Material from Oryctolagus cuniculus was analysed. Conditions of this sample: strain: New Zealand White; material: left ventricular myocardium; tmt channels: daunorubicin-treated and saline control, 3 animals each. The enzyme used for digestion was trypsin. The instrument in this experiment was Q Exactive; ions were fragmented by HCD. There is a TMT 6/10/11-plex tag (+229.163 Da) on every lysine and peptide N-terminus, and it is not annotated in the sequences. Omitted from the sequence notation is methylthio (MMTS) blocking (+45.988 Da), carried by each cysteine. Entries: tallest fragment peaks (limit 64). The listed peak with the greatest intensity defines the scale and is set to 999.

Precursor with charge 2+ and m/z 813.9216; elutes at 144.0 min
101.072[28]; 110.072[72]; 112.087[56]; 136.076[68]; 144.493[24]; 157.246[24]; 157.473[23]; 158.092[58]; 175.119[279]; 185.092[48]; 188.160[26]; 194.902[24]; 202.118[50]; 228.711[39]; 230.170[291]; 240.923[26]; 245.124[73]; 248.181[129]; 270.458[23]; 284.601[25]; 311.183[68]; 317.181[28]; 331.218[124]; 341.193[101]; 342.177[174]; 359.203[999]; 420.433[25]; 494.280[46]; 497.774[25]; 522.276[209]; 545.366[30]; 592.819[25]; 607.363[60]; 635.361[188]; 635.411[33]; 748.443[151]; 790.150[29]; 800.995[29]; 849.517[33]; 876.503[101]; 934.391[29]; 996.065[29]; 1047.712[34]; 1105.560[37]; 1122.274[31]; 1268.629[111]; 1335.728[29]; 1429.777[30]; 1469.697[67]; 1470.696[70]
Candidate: EYLLQYNDPSR
ID confidence: 99%
Molecular formula: C70[13C]4H112N17[15N]O23
Matched intensity: 74%
Cleavages seen: 6 of 10
Stretches of unproven order: E1-Y2, Y6-D8, P9-S10
Peaks accounted for:
| m/z | ion |
|---|---|
| 175.119 | y(1) |
| 359.203 | y(3) |
| 1105.560 | y(9) |
| 522.276 | b(2) |
| 635.361 | b(3) |
| 748.443 | b(4) |
| 876.503 | b(5) |
| 1268.629 | b(8) |
| 158.092 | y(1)-17 |
| 245.124 | y(2)-17 |
| 341.193 | y(3)-18 |
| 342.177 | y(3)-17 |
| 331.218 | a(1) |
| 494.280 | a(2) |
| 607.363 | a(3) |
| 185.092 | internal PS |
| 101.072 | imm(Q) |
| 112.087 | imm(R-17) |
| 136.076 | imm(Y) |
| 230.170 | whole tag |